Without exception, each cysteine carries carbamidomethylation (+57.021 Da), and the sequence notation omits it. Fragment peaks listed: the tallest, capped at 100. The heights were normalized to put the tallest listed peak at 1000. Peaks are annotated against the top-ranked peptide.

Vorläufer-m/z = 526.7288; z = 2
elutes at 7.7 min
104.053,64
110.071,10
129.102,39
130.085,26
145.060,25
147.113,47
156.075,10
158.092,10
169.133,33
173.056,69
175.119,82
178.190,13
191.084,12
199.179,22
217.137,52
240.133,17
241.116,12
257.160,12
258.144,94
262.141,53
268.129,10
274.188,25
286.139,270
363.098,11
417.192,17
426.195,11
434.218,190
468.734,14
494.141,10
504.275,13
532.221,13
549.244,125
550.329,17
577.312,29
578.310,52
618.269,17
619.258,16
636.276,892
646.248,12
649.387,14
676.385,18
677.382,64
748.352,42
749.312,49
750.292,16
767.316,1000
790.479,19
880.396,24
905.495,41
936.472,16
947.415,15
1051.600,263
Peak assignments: 104.053 -> Imm-M, 145.060 -> a2, 158.092 -> y1-NH3, 173.056 -> b2, 175.119 -> y1, 257.160 -> y2-NH3, 258.144 -> a3, 268.129 -> b3-H2O, 274.188 -> y2, 286.139 -> b3, 363.098 -> internal-SDC, 417.192 -> y3-NH3, 434.218 -> y3, 532.221 -> y4-NH3, 549.244 -> y4, 618.269 -> y5-H2O, 636.276 -> y5, 749.312 -> y6-H2O, 750.292 -> y6-NH3, 767.316 -> y6, 880.396 -> y7
Candidate peptides: {"DGLMSDCVR": "99%"}
Modifications: only the fixed ones
Molecular formula: C40H69N13O16S2
Monoisotopic mass: 1051.4427 Da
Precursor mass error: +0.4 ppm
Share of listed intensity explained: 75%
Cleavages seen: 7 of 8
Order taken from the database: D1-G2

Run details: Cell lysate digested and fractionated offline (about 48 fractions); fractions analysed by LC-MS/MS on an Orbitrap Fusion Lumos, processed with MaxQuant. Cleaved with trypsin. The measurements were made on Orbitrap Fusion Lumos.